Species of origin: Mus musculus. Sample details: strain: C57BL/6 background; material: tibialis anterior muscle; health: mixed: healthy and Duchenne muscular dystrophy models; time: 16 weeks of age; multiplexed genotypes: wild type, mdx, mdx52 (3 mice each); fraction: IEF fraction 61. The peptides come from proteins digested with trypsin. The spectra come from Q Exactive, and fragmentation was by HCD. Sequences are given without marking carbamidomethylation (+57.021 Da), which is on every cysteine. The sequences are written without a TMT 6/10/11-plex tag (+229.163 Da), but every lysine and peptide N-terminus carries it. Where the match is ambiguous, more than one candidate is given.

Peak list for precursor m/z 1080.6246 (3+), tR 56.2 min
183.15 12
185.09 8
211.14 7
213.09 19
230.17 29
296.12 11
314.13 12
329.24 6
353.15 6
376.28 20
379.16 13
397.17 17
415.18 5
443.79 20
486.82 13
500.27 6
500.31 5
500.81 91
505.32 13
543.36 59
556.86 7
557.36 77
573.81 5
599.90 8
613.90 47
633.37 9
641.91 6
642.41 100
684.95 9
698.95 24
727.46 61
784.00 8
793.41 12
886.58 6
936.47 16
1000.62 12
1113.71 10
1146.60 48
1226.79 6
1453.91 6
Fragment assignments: b8 2+ 642.41; b5 2+ 500.81; b6 2+ 557.36; b10 2+ 727.46; y7 1146.60; b7 2+ 613.90; intact tag 230.17; b9 2+ 698.95; y1 376.28; b4 2+ 443.79; int PD 213.09; y5 936.47; y2 505.32; int LP-CO 183.15; int PDT 314.13; b5 1000.62; y4 793.41; int PDT-H2O 296.12; b6 1113.71; y3 633.37; int PD-CO 185.09; b11 2+ 784.00; int LP 211.14; b7 1226.79; b4 886.58; b1 329.24; b10 1453.91; y7 2+ 573.81; int PDTT 415.18
Leading candidate: VKAENIIGLGLPDTTIPIE[Methyl]CQEK, probability 0.90
Molecular formula: C136[13C]12H250N31[15N]3O43S; Calculated mass: 3238.8455 Da; Error: +2.0 ppm; Share of listed intensity explained: 82%; Neutral mass: 3238.852 Da; Order taken from the database: K2-E4, P12-I16, P17-I18